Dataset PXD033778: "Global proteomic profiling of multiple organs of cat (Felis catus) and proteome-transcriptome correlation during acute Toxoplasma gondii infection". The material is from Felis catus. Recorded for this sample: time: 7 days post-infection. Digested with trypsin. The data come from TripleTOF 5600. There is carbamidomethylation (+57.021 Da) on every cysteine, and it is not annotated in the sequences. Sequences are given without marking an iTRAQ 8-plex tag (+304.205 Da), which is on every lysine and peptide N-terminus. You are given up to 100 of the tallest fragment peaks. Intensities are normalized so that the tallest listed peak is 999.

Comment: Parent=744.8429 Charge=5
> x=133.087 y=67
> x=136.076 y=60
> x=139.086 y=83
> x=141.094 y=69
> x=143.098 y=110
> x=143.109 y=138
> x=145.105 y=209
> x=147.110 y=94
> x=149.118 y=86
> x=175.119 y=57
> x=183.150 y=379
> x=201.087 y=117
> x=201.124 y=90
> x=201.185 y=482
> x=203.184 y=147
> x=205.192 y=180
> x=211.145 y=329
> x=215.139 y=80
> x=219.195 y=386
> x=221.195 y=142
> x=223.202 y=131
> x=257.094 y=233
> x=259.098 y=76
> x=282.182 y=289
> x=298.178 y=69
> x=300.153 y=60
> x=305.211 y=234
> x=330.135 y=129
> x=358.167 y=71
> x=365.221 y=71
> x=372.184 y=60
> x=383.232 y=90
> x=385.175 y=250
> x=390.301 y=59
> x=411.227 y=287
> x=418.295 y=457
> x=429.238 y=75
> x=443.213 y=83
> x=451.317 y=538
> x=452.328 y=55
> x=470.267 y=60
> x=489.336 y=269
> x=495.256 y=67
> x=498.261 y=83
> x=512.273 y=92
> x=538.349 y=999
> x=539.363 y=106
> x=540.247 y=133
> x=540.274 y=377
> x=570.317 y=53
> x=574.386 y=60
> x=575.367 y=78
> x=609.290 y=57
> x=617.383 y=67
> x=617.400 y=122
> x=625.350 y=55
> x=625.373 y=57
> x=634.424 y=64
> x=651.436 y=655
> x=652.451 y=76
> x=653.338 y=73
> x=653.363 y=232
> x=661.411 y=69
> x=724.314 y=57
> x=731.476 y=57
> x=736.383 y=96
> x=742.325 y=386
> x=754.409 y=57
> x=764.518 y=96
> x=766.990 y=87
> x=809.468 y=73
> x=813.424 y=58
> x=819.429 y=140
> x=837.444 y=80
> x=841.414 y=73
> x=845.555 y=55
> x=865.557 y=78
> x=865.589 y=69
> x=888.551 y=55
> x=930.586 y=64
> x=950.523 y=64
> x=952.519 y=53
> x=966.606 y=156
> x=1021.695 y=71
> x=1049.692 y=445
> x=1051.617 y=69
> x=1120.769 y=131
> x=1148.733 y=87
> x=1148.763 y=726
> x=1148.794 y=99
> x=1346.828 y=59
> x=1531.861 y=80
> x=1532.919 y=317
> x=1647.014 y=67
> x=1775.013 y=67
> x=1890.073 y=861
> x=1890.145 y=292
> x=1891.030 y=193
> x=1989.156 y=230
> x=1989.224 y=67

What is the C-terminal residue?
K = lysine.

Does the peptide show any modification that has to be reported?
None.

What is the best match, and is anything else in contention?
LAQKVPTADLEDVLPLAEEITTILSK, 99%

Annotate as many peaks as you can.
451.317 is y1; 538.349 is y2; 651.436 is y3; 764.518 is y4; 865.557 is y5; 966.606 is y6; 418.295 is b1; 489.336 is b2; 617.400 is b3; 1049.692 is b4; 1148.763 is b5; 1532.919 is b9; 1890.073 is b12; 1989.156 is b13; 1051.617 is b14^2; 390.301 is a1; 1021.695 is a4; 1120.769 is a5; 282.182 is int(PLA); 298.178 is int(VPT); 300.153 is int(ADL); 443.213 is int(LAEE); 731.476 is int(AQKV); 305.211 is whole tag

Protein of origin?
Vitamin D-binding protein (GC, A0ABI7XRM3), residues 239 to 264.

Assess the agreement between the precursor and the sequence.
Theory gives m/z 744.8421; the error is then +1.1 ppm.

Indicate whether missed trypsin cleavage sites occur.
Yes, 1: after K4.

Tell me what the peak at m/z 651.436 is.
The ion at m/z 651.436 is y3, corresponding to the last 3 residues (LSK), charge 1+.